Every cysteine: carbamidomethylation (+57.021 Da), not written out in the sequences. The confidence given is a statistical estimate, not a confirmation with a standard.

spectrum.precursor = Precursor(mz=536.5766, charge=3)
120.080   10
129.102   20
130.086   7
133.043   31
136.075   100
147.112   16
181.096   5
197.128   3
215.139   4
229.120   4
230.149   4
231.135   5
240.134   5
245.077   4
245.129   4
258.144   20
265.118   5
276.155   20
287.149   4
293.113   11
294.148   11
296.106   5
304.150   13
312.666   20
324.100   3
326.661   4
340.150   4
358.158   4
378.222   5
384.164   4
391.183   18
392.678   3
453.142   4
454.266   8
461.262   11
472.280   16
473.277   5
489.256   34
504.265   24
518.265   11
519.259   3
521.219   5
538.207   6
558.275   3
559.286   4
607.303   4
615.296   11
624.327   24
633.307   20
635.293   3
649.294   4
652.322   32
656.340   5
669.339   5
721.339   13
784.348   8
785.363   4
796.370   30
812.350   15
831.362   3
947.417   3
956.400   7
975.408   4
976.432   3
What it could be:
1. FRGQYCYELDEK | very strong, 99%
Monoisotopic mass: 1606.7086 Da
Precursor error: -0.4 ppm
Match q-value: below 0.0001
Protein: Vitronectin (VTN, P04004)
Residues: 175-186
Stretches of unproven order: F1-Q4
Fragment annotation: 147.112 is y1 | 276.155 is y2 | 391.183 is y3 | 504.265 is y4 | 633.307 is y5 | 796.370 is y6 | 956.400 is y7 | 489.256 is b4 | 245.129 is b4++ | 652.322 is b5 | 326.661 is b5++ | 812.350 is b6 | 975.408 is b7 | 129.102 is y1-H2O | 130.086 is y1-NH3 | 258.144 is y2-H2O | 615.296 is y5-H2O | 287.149 is b2-NH3 | 635.293 is b5-NH3 | 461.262 is a4 | 624.327 is a5 | 784.348 is a6 | 947.417 is a7 | 229.120 is int. LD | 245.077 is int. DE | 265.118 is int. YE-CO | 293.113 is int. YE | 296.106 is int. YC-CO | 324.100 is int. YC | 340.150 is int. ELD-H2O | 358.158 is int. ELD | 453.142 is int. CYE | 521.219 is int. YELD | 120.080 is Imm-F | 133.043 is Imm-C(cam) | 136.075 is Imm-Y

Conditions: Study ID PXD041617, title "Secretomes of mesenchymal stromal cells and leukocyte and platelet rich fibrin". Origin (species): Homo sapiens. Sample details: material: L-PRF conditioned medium; extract: conditioned medium, 3 kDa ultrafiltration. Protease for the digest: trypsin. Instrument: LTQ Orbitrap Elite; fragmentation: HCD.